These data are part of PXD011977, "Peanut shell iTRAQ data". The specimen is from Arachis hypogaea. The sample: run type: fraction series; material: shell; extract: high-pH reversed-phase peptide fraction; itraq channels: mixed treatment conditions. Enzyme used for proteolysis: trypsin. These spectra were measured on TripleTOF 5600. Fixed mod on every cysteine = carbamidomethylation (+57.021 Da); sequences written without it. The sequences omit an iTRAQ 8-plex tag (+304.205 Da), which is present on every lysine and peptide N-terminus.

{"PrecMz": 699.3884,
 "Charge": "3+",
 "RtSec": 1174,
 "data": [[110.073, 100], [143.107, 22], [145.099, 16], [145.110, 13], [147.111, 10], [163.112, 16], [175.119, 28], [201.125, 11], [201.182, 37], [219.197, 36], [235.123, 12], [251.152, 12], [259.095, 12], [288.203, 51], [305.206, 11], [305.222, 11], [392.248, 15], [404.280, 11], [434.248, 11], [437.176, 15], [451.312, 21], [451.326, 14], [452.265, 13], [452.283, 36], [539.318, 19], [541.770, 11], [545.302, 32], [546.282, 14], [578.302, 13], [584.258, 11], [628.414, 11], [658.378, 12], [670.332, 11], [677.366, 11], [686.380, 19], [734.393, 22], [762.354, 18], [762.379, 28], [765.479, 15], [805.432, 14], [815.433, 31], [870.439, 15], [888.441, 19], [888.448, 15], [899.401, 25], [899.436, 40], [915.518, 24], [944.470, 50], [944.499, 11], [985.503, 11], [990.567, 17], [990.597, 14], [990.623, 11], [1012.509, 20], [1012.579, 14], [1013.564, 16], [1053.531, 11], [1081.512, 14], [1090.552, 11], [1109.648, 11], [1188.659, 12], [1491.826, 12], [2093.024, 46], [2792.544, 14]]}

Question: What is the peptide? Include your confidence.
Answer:
1. EGSVGATVTPQHLILNR | 0.99

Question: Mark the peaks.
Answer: 175.119 = y1; 628.414 = y5; 765.479 = y6; 990.597 = y8; 434.248 = b1; 578.302 = b3; 677.366 = b4; 734.393 = b5; 805.432 = b6; 110.073 = imm. H
Looks chimeric with: FPHSDPPPPGTLSLTAR, 3+, precursor 698.71. Ions: 888.448 = b5; 915.518 = y9; 985.503 = b6; 1012.579 = y10